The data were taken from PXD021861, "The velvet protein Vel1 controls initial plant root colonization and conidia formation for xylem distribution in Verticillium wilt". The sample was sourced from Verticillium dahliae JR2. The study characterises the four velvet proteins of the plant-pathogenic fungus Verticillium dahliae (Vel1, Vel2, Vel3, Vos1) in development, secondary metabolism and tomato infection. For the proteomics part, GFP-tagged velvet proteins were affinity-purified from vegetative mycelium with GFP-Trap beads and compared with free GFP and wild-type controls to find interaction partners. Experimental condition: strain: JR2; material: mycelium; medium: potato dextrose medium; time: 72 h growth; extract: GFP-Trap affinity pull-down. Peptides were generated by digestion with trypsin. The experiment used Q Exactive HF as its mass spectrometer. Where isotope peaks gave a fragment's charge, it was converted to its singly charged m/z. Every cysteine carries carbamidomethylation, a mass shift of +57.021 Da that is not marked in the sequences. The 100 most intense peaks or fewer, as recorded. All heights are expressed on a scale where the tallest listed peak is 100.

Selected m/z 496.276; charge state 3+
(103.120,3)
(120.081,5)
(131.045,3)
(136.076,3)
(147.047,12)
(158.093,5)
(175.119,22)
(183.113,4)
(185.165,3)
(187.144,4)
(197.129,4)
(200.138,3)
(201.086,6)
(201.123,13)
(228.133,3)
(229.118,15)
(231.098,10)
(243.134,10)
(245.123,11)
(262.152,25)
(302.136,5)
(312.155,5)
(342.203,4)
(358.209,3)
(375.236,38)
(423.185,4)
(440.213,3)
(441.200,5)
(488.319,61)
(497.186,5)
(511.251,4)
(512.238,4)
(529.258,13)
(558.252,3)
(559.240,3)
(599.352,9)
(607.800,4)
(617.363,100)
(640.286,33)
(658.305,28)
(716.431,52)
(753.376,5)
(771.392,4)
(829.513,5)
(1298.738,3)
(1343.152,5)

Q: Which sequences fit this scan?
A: QVTEAEIVELISR, 99%

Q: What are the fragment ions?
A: 175.119 y1; 262.152 y2; 375.236 y3; 488.319 y4; 617.363 y5; 716.431 y6; 829.513 y7; 228.133 b2; 529.258 b5; 658.305 b6; 771.392 b7; 158.093 y1-17; 245.123 y2-17; 358.209 y3-17; 599.352 y5-18; 312.155 b3-17; 440.213 b4-18; 441.200 b4-17; 511.251 b5-18; 512.238 b5-17; 753.376 b7-18; 200.138 a2; 183.113 internal VT-18; 201.086 internal EA; 201.123 internal VT; 229.118 internal VE; 231.098 internal TE; 243.134 internal EI; 302.136 internal TEA; 342.203 internal EIV

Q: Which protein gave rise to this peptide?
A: Altered inheritance of mitochondria protein 41 (AIM41, A0AA45AS33), residues 138 to 150.

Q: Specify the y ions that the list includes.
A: y1, y2, y3, y4, y5, y6 and y7.